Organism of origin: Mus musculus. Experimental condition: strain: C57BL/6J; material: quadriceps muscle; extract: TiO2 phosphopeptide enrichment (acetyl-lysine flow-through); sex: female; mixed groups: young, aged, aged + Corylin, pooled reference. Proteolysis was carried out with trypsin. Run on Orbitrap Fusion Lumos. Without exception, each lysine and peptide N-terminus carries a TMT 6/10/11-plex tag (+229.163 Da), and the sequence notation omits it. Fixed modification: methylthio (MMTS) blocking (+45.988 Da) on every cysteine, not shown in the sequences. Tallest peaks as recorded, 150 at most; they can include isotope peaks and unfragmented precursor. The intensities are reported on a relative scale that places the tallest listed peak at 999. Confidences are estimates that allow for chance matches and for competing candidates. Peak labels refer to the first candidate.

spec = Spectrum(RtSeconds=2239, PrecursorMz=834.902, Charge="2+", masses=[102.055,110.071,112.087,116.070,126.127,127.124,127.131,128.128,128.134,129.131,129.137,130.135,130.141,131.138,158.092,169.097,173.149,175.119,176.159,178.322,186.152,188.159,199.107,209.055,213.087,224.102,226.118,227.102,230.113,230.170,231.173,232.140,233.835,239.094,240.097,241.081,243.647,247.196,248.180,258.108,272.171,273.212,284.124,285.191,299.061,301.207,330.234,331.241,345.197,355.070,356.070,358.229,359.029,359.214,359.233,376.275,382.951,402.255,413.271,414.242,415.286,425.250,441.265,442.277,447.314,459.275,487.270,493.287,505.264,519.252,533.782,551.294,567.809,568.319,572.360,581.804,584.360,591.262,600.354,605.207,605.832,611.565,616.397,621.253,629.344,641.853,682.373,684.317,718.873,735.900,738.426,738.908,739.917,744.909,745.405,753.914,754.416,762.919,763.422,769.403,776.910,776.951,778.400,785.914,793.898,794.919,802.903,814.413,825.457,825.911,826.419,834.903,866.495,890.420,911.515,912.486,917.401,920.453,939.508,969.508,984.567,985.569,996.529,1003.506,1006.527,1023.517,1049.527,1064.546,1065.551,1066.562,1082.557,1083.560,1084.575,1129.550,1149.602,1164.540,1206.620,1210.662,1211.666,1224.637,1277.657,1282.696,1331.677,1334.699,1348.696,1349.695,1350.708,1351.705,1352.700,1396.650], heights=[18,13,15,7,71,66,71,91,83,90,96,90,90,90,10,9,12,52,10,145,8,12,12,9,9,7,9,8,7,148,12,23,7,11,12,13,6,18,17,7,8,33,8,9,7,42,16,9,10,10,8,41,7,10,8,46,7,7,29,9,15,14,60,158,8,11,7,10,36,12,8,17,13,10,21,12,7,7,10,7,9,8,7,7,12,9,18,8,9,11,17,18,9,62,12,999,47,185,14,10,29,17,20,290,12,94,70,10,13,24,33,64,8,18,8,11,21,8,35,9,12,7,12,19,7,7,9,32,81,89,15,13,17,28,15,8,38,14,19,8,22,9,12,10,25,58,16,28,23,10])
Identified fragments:
| m/z | ion |
|---|---|
| 175.12 | y1 +R |
| 232.14 | y2 +G |
| 442.28 | y4 +PL |
| 1164.54 | y12 |
| 301.21 | b1 +A |
| 358.23 | b2 +G |
| 505.26 | b3 +M[Oxidation] |
| 890.42 | b8 |
| 1003.51 | b9 +L |
| 158.09 | y1-NH3 |
| 425.25 | y4-NH3 |
| 591.26 | y5-H2O |
| 568.32 | y6-H3PO4 |
| 738.43 | y8-H3PO4 |
| 825.46 | y9-H3PO4 |
| 912.49 | y10-H3PO4 |
| 969.51 | y11-H3PO4 |
| 1066.56 | y12-H3PO4 |
| 533.78 | y12-H3PO4++ |
| 441.27 | b3-CH4SO |
| 682.37 | b6-CH4SO |
| 769.40 | b7-CH4SO |
| 826.42 | b8-CH4SO |
| 939.51 | b9-CH4SO |
| 996.53 | b10-CH4SO |
| 1129.55 | b11-H3PO4 |
| 273.21 | a1 |
| 330.23 | a2 |
| 785.91 | parent-H3PO4++ |
| 802.90 | parent-CH4SO++ |
| 834.90 | parent++ |
| 112.09 | imm(R-NH3) |
| 230.17 | cleaved tag |
| 126.13 | reporter ion |
| 127.12 | reporter ion |
| 127.13 | reporter ion |
| 128.13 | reporter ion |
| 128.13 | reporter ion |
| 129.13 | reporter ion |
| 129.14 | reporter ion |
| 130.14 | reporter ion |
| 130.14 | reporter ion |
| 131.14 | reporter ion |
| 231.17 | cleaved tag isotope |
| 359.23 | b2 isotope |
Peptide call: AGM[Oxidation]PGSSGLGS[Phospho]PLGR
Confidence in the match: 0.99
Not ruled out: none
PTMs: oxidation on M3 and phosphorylation on S11
Calculated monoisotopic mass: 1667.7905 Da
Matched intensity: 44%
Bonds covered: 8 of 14
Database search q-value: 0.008
Species: Mus musculus